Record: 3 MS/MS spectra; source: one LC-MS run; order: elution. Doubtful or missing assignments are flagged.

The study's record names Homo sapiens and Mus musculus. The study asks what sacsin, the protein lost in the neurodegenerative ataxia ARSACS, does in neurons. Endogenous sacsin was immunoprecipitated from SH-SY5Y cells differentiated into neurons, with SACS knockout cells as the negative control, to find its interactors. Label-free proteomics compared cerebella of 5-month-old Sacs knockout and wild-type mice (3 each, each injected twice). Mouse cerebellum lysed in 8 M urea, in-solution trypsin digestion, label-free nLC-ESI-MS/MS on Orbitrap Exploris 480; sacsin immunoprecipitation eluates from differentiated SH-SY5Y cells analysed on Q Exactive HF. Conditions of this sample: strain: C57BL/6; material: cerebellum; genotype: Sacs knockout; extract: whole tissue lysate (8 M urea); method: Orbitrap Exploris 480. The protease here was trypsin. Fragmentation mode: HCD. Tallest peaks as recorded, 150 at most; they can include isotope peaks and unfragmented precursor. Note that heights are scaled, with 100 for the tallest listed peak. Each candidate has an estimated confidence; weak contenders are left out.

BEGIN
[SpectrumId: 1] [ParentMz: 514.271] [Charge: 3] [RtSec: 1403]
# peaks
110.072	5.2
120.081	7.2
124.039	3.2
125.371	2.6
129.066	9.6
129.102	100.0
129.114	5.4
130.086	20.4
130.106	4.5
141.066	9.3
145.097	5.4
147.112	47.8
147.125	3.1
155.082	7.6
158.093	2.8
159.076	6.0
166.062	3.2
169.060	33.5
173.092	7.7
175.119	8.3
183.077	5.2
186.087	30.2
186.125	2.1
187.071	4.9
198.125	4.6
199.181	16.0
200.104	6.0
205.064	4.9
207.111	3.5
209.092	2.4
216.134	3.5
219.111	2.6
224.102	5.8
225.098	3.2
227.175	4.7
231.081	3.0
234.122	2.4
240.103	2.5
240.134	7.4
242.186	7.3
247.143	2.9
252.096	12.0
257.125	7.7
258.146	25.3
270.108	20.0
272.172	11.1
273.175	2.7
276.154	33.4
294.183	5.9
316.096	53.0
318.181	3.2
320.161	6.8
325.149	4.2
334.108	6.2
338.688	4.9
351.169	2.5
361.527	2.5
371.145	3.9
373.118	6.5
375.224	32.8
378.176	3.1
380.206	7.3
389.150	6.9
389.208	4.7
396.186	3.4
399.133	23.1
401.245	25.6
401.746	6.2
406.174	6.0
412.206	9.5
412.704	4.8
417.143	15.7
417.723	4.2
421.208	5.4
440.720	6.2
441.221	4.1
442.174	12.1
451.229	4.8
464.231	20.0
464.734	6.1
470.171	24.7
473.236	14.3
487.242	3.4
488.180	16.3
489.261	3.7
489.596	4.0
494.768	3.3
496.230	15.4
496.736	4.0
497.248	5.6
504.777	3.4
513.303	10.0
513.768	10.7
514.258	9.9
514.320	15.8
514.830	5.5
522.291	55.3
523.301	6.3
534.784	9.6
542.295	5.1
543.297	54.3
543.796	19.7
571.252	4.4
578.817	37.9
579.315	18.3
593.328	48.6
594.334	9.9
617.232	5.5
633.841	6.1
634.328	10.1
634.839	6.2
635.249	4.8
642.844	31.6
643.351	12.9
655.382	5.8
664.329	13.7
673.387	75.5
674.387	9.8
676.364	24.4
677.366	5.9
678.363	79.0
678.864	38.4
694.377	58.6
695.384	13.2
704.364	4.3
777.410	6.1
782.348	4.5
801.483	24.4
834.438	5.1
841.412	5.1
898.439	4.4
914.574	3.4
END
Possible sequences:
* GQAQAPPRVIC(+57.02)TSR (75%)
Fragment matches:
y12²⁺ 678.363
y9²⁺ 543.297
y12²⁺ 13C 678.864
y10²⁺ 578.817
b2-NH3 169.060
y11²⁺ 642.844
b2 186.087
y9²⁺ 13C 543.796
y10²⁺ 13C 579.315
y11²⁺ 13C 643.351
y11-NH3²⁺ 634.328
y9-NH3²⁺ 534.784
y1 175.119
b3 257.125
y11-H2O²⁺ 633.841
imm(R) 129.114
y8²⁺ 494.768
a2 158.093

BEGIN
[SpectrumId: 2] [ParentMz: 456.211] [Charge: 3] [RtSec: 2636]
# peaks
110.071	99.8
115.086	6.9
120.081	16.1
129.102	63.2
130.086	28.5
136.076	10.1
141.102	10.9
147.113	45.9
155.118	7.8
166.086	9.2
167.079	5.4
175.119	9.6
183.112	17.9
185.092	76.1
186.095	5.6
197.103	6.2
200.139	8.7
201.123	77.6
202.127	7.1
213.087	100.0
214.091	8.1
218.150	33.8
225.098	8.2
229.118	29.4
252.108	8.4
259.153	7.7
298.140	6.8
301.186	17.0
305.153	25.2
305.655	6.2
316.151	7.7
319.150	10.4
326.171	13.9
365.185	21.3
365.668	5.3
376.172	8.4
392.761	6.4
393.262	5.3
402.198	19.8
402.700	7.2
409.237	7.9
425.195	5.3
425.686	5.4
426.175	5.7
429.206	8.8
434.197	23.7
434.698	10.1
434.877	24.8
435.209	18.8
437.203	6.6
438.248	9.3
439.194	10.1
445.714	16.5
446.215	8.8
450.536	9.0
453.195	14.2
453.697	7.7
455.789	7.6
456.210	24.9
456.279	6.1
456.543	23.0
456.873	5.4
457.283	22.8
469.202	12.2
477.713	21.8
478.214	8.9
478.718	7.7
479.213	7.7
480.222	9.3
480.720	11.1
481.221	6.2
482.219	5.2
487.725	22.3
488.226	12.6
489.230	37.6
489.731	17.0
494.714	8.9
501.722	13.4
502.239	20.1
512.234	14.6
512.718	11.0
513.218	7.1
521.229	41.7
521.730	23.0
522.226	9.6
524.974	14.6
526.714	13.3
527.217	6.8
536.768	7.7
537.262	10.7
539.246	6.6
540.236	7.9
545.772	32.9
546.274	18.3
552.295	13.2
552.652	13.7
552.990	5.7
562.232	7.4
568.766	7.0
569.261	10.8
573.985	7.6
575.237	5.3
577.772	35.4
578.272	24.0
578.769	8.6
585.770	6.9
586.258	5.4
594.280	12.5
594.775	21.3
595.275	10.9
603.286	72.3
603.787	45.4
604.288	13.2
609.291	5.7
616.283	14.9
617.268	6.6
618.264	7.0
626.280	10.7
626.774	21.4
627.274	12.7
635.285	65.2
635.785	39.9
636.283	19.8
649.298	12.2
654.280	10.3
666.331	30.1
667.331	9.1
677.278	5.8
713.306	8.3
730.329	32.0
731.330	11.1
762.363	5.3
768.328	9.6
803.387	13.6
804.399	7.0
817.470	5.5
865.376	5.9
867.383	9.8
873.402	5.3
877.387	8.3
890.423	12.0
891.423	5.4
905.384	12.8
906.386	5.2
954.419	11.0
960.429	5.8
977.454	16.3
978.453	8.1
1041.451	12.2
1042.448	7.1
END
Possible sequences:
* PDLSSHNNHM(+15.99)AK (99%)
Fragment matches:
b2 213.087
imm(H) 110.071
y2-NH3 201.123
a2 185.092
y11-CH4SO²⁺ 603.286
y11²⁺ 635.285
y1-H2O 129.102
y1 147.113
y11-CH4SO²⁺ 13C 603.787
y9²⁺ 521.229
y11²⁺ 13C 635.785
y9-CH4SO²⁺ 489.230
y10²⁺ 577.772
y2 218.150
y10-CH4SO²⁺ 545.772
y6 730.329
y6-CH4SO 666.331
int DL 229.118
y1-NH3 130.086
precursor³⁺ 456.210
precursor-CH4SO³⁺ 434.877
y10²⁺ 13C 578.272
y7²⁺ 434.197
precursor³⁺ 13C 456.543
y9²⁺ 13C 521.730
y8²⁺ 477.713
y11-NH3²⁺ 626.774
y3 365.185
y4 502.239
y11²⁺ 13C2 636.283
y7-CH4SO²⁺ 402.198
precursor-CH4SO³⁺ 13C 435.209
y10-CH4SO²⁺ 13C 546.274
y9-CH4SO²⁺ 13C 489.731
y3-CH4SO 301.186
y8-CH4SO²⁺ 445.714
y9-CH4SO 977.454
y5 616.283
b3 326.171
y7-CH4SO 803.387
b9²⁺ 501.722
y11-CH4SO²⁺ 13C2 604.288
y11-NH3²⁺ 13C 627.274
y8-NH3²⁺ 469.202
y9 1041.451
y8-CH4SO 890.423
y6 13C 731.330
y9-NH3²⁺ 512.718
y8 954.419
y10-NH3²⁺ 569.261
y11-H2O²⁺ 626.280
b6²⁺ 319.150
y7²⁺ 13C 434.698
y7 867.383
y4-CH4SO 438.248
y6-CH4SO 13C 667.331
precursor-NH3³⁺ 450.536
y8²⁺ 13C 478.214
y8-CH4SO²⁺ 13C 446.215
y2-H2O 200.139
y10²⁺ 13C2 578.769
b7²⁺ 376.172
int HN 252.108
y6-NH3 713.306
int SH 225.098
b2 13C 214.091
y9-CH4SO 13C 978.453
int DLS 316.151
y8²⁺ 13C2 478.718
y7-CH4SO²⁺ 13C 402.700
y9-NH3²⁺ 13C 513.218
y9 13C 1042.448
y2-NH3 13C 202.127
y10-H2O²⁺ 568.766
int DLS-H2O 298.140
int SH-CO 197.103
b8 865.376
int SSHN 426.175
a2 13C 186.095
y8-CH4SO 13C 891.423
precursor³⁺ 13C2 456.873
y7-NH3²⁺ 425.686
y6²⁺ 365.668
b10²⁺ 575.237

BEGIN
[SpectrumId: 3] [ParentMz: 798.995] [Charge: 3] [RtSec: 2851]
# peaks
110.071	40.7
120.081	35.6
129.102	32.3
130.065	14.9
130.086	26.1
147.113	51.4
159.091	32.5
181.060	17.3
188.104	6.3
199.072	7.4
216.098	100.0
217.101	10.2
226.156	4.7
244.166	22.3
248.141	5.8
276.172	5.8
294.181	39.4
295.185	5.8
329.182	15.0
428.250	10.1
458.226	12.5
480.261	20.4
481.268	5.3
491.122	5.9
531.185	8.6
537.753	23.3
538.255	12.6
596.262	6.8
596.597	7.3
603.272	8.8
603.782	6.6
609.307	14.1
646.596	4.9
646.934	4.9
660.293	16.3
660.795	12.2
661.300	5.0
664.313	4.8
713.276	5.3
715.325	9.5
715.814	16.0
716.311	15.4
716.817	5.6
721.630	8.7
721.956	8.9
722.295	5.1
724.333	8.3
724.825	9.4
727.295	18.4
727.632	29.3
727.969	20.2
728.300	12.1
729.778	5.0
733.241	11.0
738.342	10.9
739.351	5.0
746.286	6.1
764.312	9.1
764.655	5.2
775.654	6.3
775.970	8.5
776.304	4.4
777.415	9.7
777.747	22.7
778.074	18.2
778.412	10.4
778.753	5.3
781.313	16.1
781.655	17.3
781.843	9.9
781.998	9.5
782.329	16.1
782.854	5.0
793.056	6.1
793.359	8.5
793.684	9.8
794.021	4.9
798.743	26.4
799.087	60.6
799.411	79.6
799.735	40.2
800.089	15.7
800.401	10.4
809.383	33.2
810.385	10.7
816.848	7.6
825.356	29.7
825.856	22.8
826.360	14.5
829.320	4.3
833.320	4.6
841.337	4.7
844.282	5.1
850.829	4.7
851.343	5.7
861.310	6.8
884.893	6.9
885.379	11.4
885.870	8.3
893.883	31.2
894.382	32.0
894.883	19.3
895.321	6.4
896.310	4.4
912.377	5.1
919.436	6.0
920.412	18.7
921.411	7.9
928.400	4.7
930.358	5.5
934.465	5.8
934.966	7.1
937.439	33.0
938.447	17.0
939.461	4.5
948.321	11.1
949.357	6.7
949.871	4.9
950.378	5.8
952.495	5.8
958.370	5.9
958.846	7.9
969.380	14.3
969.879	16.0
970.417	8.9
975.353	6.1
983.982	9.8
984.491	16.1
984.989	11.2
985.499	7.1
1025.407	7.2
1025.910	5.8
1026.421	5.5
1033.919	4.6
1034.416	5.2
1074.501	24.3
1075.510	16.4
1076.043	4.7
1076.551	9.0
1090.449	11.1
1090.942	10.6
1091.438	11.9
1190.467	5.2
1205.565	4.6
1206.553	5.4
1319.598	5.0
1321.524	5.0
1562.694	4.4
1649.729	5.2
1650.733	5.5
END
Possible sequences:
* SQLEC(+47.98)HSDQNMHQAEEWFK (90%)
Fragment matches:
b2 216.098
y1 147.113
imm(H) 110.071
y2 294.181
imm(F) 120.081
y6 809.383
y7 937.439
imm(W) 159.091
y1-H2O 129.102
y14²⁺ 13C 894.382
y14²⁺ 893.883
y13²⁺ 825.356
y17³⁺ 13C 727.632
y1-NH3 130.086
y8 1074.501
y8²⁺ 537.753
y13²⁺ 13C 825.856
y3 480.261
y17³⁺ 13C2 727.969
y14²⁺ 13C2 894.883
y7-NH3 920.412
y17³⁺ 727.295
y7 13C 938.447
y8 13C 1075.510
y10²⁺ 660.293
y11-NH3²⁺ 715.814
y15²⁺ 13C 969.879
y11-NH3²⁺ 13C 716.311
b3 329.182
y13²⁺ 13C2 826.360
y15²⁺ 969.380
y4 609.307
y8²⁺ 13C 538.255
b4 458.226
y10²⁺ 13C 660.795
y17³⁺ 13C3 728.300
y17²⁺ 13C2 1091.438
y14-NH3²⁺ 885.379
b8 948.321
y17²⁺ 1090.449
y5 738.342
y6 13C 810.385
y17²⁺ 13C 1090.942
b2 13C 217.101
y12²⁺ 781.843
y11-H2O²⁺ 715.325
y9²⁺ 603.272
int LEC(+47.98)H 531.185
y11²⁺ 724.333
y7-NH3 13C 921.411
y13-NH3²⁺ 816.848
b2-NH3 199.072
y16-NH3²⁺ 1025.407
y14-H2O²⁺ 884.893
b16-H2O²⁺ 949.357
a2 188.104
b6 746.286
y7-H2O 919.436
int C(+47.98)HSD 491.122
b16²⁺ 958.370
y2-H2O 276.172
y2 13C 295.185
y16-NH3²⁺ 13C 1025.910
y11-NH3²⁺ 13C2 716.817
y13 13C 1650.733
y3 13C 481.268
y13 1649.729
y16²⁺ 13C 1034.416
y10²⁺ 13C2 661.300
y10 1319.598
b12²⁺ 729.778
y5 13C 739.351
y9 1205.565
b7 833.320
y16²⁺ 1033.919
y12 1562.694
b14²⁺ 829.320